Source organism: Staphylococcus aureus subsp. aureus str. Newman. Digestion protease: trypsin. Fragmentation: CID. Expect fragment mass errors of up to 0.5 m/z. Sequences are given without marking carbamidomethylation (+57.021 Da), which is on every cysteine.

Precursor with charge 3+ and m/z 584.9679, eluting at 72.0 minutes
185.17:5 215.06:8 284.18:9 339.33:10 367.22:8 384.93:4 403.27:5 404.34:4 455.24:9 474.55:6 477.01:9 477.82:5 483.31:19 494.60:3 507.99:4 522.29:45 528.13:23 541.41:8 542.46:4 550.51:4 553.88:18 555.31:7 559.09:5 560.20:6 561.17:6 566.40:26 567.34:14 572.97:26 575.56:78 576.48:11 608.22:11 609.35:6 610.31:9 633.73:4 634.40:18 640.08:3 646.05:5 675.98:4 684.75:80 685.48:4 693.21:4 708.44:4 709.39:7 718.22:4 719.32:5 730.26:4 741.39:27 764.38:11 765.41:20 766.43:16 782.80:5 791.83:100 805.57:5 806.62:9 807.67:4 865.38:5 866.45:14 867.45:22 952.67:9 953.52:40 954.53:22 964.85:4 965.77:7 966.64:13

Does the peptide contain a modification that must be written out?
Yes, it is modified: a heavy SILAC label on R17.

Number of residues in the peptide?
Length: 17 residues.

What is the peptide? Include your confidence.
  GITITSAATTAAWEGHR(+10.01), very strong, 99%

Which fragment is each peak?
y1 185.17 | y6 765.41 | y12++ 634.40 | y13++ 684.75 | y14++ 741.39 | y15++ 791.83 | b4-H2O 367.22